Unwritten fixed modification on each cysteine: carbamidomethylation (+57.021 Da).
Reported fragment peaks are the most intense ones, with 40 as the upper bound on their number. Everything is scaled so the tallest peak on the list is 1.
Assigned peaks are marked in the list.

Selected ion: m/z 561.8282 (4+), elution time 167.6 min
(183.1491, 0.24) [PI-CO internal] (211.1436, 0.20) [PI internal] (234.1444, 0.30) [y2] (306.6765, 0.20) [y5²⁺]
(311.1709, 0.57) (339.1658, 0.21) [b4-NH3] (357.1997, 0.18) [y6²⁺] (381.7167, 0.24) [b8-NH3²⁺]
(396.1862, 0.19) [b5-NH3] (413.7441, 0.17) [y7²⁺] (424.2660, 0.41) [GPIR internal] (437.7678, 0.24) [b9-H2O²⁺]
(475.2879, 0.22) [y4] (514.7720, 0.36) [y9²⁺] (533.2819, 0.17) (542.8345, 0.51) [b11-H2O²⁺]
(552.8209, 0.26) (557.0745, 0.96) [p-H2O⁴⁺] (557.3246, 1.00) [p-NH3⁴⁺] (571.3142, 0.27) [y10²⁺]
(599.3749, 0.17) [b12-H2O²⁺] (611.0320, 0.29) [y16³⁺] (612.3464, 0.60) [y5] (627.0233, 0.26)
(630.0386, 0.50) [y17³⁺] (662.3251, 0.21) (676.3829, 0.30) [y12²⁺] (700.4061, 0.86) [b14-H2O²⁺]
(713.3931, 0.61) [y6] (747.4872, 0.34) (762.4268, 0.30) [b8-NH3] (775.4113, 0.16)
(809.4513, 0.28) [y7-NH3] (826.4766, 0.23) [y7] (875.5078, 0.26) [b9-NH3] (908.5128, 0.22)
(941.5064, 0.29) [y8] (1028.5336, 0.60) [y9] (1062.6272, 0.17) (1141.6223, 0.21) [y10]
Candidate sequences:
- QGGLGPIRIPLLSDLTHQISK at M+1, 85%
- none of these, 15%
PTMs: none
Calculated monoisotopic mass: 2242.2798 Da
Protein: Peroxiredoxin-4 (PRDX4, Q13162)
Taxon: Homo sapiens

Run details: Organism of origin: Homo sapiens. The sample: material: cell lysate tryptic digest; method: 1D RP UHPLC-MS/MS, 240 min gradient. Digested with trypsin. Fragmentation technique: HCD.